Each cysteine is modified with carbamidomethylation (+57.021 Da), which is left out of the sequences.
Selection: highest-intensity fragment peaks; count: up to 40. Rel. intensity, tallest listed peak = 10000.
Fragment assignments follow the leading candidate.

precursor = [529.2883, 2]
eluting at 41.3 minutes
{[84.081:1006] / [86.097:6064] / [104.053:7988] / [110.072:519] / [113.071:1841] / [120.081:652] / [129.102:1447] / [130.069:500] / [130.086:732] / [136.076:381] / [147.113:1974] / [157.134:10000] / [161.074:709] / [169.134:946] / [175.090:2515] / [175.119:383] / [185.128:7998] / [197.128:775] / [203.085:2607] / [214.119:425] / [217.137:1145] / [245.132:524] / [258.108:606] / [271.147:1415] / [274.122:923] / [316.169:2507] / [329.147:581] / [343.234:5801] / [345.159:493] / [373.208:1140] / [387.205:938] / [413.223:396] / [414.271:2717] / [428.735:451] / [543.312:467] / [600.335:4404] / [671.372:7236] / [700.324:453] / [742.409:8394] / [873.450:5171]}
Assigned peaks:
a2: 157.134
y8: 742.409
b2: 185.128
immonium M: 104.053
y7: 671.372
immonium L/I: 86.097
y3: 343.234
y9: 873.450
y6: 600.335
y4: 414.271
internal MA: 203.085
internal MA-CO: 175.090
b3: 316.169
y1: 147.113
y1-H2O: 129.102
internal LM-CO: 217.137
immonium K-NH3: 84.081
internal PV-CO: 169.134
b4: 387.205
internal MAA: 274.122
internal PV: 197.128
y1-NH3: 130.086
internal AGE: 258.108
internal AAGE: 329.147
internal LM: 245.132
y5: 543.312
Proposed sequence: ALMAAGEAPVK - 0.99
Precursor error: -1.6 ppm | Bonds covered: 8 of 10 | From protein: Acetyl-coenzyme A synthetase (acs, A0ABX6EJQ9) | Location: 359-369 | Precursor neutral mass: 1056.562 Da | Residues the ladder does not order: A1-L2, P9-V10

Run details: The biological material was derived from Methylocystis hydrogenophila. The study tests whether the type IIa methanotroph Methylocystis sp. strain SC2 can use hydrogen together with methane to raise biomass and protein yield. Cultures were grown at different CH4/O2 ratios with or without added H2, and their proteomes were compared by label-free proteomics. Recorded for this sample: strain: SC2; material: cells. Digestion protease: trypsin. Measurements were performed with Q Exactive as the instrument.